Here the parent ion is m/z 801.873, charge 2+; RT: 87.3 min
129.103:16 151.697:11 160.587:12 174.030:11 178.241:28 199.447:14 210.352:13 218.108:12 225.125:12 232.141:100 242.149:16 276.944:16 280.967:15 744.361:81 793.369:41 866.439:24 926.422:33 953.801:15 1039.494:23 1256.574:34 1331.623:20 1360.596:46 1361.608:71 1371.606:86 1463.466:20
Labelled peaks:
232.141  y2
744.361  y12^2
793.369  parent-17^2
926.422  y8
1039.494  y9
1256.574  b10
1331.623  y11
1371.606  b11
Rank 1: DREYIYSISEDGR (99%)
Elemental formula: C68H103N19O26
Explained intensity: 54%
Cleavages seen: 6 of 12
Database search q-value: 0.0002
Precursor neutral mass: 1601.731 Da

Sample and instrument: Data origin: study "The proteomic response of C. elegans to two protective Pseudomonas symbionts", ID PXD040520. Species: Caenorhabditis elegans. Experimental condition: material: whole body; genotype: wild type; treatment: Pseudomonas lurida MYb11; time: 12 h post L4 (young adult); medium: peptone-free medium plates. Digest: trypsin. The instrument was Orbitrap Fusion Lumos, and the fragmentation method was HCD.